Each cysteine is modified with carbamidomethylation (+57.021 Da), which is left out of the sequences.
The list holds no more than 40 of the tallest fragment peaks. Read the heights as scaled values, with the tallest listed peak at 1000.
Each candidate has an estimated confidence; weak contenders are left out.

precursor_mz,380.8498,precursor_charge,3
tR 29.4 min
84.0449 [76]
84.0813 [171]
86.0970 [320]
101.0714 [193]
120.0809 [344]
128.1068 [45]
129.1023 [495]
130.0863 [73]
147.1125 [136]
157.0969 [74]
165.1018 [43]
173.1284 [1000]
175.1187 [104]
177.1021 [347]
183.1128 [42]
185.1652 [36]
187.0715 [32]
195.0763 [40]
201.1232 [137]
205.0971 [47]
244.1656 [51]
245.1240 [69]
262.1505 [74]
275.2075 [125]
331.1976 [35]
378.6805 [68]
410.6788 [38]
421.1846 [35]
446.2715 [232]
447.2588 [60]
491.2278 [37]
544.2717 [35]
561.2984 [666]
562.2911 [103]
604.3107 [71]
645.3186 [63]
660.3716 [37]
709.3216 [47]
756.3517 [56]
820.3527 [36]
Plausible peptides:
#1 VGFQM(ox)DGDKK | very high
Modified residues: oxidation on M5; Theoretical neutral mass: 1139.5281 Da; Precursor mass error: -0.5 ppm; Explained intensity: 36%; Bonds covered: 6 of 9; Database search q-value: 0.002; Measured neutral mass: 1139.528 Da
Fragment annotation:
84.0449: Q-NH3 immonium
84.0813: K-NH3 immonium
101.0714: Q immonium
120.0809: F immonium
129.1023: a2
130.0863: y1-NH3
147.1125: y1
157.0969: b2
275.2075: y2
410.6788: y7-NH3++
447.2588: y4
544.2717: y5-H2O
562.2911: y5
645.3186: y6-CH4SO
709.3216: y6
820.3527: y7-NH3

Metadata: Experimental condition: organism: human gut metagenome; material: feces; clinical group: idiopathic REM sleep behaviour disorder. The peptides come from proteins digested with trypsin. Analysis was carried out on Q Exactive HF.